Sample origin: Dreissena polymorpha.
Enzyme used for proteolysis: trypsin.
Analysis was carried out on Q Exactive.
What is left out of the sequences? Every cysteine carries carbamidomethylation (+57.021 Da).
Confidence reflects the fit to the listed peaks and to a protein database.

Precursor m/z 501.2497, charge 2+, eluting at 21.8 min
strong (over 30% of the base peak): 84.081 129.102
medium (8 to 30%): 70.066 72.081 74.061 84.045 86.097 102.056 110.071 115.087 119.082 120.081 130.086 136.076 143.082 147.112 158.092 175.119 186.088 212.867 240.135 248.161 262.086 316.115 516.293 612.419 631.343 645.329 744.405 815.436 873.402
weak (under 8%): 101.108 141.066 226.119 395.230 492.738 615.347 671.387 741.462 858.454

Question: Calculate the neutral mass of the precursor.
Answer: M = (m/z − 1.00728) × 2 = 1000.485 Da.

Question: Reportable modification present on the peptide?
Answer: Negative.

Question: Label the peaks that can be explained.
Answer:
  74.061 immonium T
  84.045 immonium E-H2O
  84.081 immonium K-NH3
  101.108 a(1)
  102.056 immonium E
  120.081 immonium F
  129.102 y(1)-H2O
  130.086 y(1)-NH3
  136.076 immonium Y
  147.112 y(1)
  226.119 b(2)-H2O
  248.161 y(2)
  395.230 y(3)
  492.738 parent-NH3^2
  873.402 y(7)

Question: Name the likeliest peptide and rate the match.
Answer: KDEAYFTK - 99%

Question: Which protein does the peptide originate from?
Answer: Poly [ADP-ribose] polymerase (DPMN_086853, A0A9D4KS60), residues 500 to 507.

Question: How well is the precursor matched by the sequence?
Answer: theoretical_mz=501.2506; error=-1.7 ppm.

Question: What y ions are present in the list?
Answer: y1, y2, y3 and y7.